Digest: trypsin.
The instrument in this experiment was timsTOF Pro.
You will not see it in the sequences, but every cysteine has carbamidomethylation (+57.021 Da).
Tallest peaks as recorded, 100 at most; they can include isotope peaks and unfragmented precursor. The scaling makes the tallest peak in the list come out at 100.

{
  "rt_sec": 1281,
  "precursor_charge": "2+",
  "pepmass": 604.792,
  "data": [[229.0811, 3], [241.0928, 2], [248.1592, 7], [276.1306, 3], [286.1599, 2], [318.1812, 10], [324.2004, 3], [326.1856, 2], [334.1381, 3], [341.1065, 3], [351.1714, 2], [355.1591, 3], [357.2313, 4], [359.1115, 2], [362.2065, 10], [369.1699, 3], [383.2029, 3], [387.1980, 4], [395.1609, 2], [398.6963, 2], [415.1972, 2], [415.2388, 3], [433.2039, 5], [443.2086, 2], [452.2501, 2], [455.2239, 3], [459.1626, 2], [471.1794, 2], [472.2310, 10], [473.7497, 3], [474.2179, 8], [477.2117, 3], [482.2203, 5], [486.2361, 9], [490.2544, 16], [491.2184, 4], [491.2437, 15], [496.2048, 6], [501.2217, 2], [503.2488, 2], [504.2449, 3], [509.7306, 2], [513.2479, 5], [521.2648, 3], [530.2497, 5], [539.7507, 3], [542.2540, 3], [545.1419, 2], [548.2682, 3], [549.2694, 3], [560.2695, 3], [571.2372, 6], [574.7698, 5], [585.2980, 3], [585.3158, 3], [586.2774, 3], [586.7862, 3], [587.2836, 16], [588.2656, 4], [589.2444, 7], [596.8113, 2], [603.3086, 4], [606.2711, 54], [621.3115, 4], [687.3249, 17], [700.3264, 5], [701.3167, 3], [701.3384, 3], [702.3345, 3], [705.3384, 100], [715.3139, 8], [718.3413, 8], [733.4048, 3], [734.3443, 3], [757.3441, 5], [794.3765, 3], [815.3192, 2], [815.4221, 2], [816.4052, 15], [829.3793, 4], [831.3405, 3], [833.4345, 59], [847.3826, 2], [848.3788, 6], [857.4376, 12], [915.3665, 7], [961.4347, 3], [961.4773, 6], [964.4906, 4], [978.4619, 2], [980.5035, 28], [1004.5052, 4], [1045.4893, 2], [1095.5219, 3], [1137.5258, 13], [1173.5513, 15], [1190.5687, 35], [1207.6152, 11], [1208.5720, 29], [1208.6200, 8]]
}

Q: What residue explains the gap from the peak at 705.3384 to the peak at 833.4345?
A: The match is lysine (K): gap 128.0961, residue mass 128.0950.

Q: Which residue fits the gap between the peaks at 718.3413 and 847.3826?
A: A gap of 129.0413 fits glutamate (E), residue mass 129.0426.

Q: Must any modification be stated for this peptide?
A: Yes. What should be reported: oxidation on M2.

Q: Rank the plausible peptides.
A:
  LM[Oxidation]DKDVEGGTK (highly likely, 90%)

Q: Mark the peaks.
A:
248.1592,y2 +TK
491.2437,y5 +EGG
705.3384,y7 +DV
833.4345,y8 +K
504.2449,b4
718.3413,b6 +DV
847.3826,b7 +E
474.2179,y5-NH3
687.3249,y7-H2O
815.4221,y8-H2O
816.4052,y8-NH3
486.2361,b4-H2O
700.3264,b6-H2O
701.3167,b6-NH3
829.3793,b7-H2O
1208.5720,precursor

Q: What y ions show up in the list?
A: y2, y5, y7 and y8.